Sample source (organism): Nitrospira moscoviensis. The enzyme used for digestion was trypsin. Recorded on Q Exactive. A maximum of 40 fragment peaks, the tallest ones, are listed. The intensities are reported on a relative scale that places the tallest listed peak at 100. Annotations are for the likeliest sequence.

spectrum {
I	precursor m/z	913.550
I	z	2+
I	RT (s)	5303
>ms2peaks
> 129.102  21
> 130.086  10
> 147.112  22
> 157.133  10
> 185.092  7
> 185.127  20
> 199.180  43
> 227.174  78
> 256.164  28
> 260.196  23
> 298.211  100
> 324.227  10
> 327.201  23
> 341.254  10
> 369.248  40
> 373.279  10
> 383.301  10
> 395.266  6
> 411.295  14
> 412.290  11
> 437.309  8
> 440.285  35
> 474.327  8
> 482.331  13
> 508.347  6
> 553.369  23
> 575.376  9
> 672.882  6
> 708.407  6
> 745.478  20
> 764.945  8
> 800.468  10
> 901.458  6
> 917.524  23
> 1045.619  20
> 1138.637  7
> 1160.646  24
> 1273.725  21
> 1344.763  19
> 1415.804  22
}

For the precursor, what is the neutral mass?
The expression (m/z − 1.00728) × 2 evaluates to 1825.085 Da.

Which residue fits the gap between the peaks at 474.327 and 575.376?
The residue matching the gap of 101.049 is threonine (T), residue mass 101.048.

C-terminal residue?
That is lysine (K).

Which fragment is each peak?
y1 +K = 147.112, y2 +L = 260.196, y3 +L = 373.279, y4 +T = 474.327, y5 +T = 575.376, y7 +GL = 745.478, y9 +GD = 917.524, y10 +K = 1045.619, y11 +D = 1160.646, y12 +L = 1273.725, y13 +A = 1344.763, y13++ = 672.882, y14 +A = 1415.804, y14++ = 708.407, y15++ +L = 764.945, y16++ +A = 800.468, b2 +IL = 227.174, b3 +A = 298.211, b4 +L = 411.295, b5 +A = 482.331, b6 +A = 553.369, b12 = 1138.637, y1-H2O = 129.102, y1-NH3 = 130.086, a2 = 199.180, a4 = 383.301, internal LA-CO = 157.133, internal LA = 185.127, internal ALA = 256.164, internal ALAA = 327.201, internal LALA = 369.248

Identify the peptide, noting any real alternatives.
ILALAALDKGDGLTTLLK - 0.99

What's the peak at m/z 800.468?
At m/z 800.468: y16++, corresponding to the last 16 residues (ALAALDKGDGLTTLLK), charge 2+.